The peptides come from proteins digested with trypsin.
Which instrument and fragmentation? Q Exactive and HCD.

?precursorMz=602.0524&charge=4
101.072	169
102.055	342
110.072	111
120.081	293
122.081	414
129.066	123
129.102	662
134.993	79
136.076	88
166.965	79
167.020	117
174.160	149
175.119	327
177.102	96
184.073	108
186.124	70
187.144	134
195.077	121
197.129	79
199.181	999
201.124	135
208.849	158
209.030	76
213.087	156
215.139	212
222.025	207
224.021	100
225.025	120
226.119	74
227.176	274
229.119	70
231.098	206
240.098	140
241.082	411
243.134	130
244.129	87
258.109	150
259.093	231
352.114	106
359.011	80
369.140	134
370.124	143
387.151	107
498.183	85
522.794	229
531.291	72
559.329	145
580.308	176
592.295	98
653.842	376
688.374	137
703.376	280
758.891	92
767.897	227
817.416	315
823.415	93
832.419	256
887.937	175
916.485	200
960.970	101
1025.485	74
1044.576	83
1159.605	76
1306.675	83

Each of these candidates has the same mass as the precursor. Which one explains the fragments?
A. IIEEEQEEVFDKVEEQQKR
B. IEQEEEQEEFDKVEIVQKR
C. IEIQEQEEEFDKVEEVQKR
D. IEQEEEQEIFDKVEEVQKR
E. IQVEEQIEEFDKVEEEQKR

Answer: A (IIEEEQEEVFDKVEEQQKR). Matched b and y ion counts: 17 for A, 2 for B, 3 for C, 2 for D and 1 for E.

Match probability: 0.99
Fragment assignments: 101.072 -> imm. Q | 102.055 -> imm. E | 120.081 -> imm. F | 175.119 -> y1+ | 199.181 -> a2+ | 201.124 -> internal-EV-CO | 215.139 -> internal-IE-CO | 227.176 -> b2+ | 229.119 -> internal-EV | 231.098 -> internal-EE-CO | 240.098 -> internal-EQ-H2O | 241.082 -> internal-EE-H2O | 243.134 -> internal-IE | 244.129 -> internal-DK | 258.109 -> internal-EQ | 259.093 -> internal-EE | 369.140 -> internal-EEQ-H2O | 387.151 -> internal-EEQ | 522.794 -> y8++ | 559.329 -> y4+ | 580.308 -> y9++ | 653.842 -> y10++ | 688.374 -> y5+ | 703.376 -> y11++ | 758.891 -> y12-H2O++ | 767.897 -> y12++ | 817.416 -> y6+ | 823.415 -> y13-H2O++ | 832.419 -> y13++ | 887.937 -> y14-NH3++ | 916.485 -> y7+ | 960.970 -> y15++ | 1025.485 -> y16++ | 1044.576 -> y8+ | 1159.605 -> y9+ | 1306.675 -> y10+